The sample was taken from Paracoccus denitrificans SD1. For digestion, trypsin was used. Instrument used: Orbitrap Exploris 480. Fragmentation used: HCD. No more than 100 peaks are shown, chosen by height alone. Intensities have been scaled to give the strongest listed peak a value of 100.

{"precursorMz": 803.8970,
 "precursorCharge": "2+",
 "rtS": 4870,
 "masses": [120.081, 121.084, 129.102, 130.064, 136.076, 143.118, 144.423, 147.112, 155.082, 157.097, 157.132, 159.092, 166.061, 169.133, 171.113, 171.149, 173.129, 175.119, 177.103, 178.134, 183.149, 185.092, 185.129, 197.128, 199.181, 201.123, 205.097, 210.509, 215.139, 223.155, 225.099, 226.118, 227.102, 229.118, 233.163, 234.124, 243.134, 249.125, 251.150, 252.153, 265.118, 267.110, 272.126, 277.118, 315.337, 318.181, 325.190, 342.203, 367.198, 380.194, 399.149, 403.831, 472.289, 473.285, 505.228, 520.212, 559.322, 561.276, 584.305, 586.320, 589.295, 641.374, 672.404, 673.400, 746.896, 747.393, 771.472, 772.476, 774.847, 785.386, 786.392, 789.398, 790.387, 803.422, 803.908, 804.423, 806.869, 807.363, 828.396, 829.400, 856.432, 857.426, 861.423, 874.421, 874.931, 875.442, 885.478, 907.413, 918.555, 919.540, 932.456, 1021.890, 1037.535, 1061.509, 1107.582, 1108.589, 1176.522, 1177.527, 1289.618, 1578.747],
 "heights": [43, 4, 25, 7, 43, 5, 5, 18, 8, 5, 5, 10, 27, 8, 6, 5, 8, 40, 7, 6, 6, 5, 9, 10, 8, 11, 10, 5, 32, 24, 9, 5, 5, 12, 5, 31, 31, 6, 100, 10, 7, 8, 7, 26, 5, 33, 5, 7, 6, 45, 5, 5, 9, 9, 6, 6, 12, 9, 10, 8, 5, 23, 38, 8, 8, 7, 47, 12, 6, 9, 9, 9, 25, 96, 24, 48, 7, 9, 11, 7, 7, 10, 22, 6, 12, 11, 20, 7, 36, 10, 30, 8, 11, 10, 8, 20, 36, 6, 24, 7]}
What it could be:
1) GFILDEAATQWAER (near certain, 99%)
Calculated mass: 1605.7787 Da; Intensity explained: 21%; Cleavages seen: 9 of 13; Source protein: Uncharacterized protein (Pden_2408, A1B4Q2); Position in protein: 307-320
Peak assignments:
  120.08 immonium F
  121.08 immonium F isotope
  159.09 immonium W
  175.12 y1
  177.10 a2
  205.10 b2
  272.13 int EAA
  318.18 b3
  342.20 int ILD
  561.28 y4
  790.39 y6
  861.42 y7
  932.46 y8
  1061.51 y9
  1176.52 y10
  1177.53 y10 isotope
  1289.62 y11